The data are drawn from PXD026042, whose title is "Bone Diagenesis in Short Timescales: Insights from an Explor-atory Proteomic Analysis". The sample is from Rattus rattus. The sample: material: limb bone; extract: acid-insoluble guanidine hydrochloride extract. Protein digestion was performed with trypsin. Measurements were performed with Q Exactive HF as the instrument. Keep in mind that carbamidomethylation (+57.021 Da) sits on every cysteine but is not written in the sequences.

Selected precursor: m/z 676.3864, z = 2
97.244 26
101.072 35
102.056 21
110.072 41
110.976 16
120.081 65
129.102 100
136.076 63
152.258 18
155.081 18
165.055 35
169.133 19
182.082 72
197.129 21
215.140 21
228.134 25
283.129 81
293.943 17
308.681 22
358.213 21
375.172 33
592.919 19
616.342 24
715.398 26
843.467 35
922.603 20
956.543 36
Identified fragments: {"283.129": "y2+", "182.082": "y1+", "136.076": "imm Y", "956.543": "b9+", "843.467": "b8+", "101.072": "imm Q", "375.172": "internal M[Oxidation]VQ", "228.134": "internal VGA", "616.342": "b6+", "308.681": "b6++", "358.213": "b7++"}
Suggested sequence: KIVGAM[Oxidation]VQIITY (secure)
Mods: oxidation on M6
Chemical formula: C62H106N14O17S
Intensity explained: 48%
Cleavages seen: 6 of 11
Observed mass: 1350.758 Da
Specificity: one end was not made by the enzyme
Residues whose order the peaks leave open: K1-M6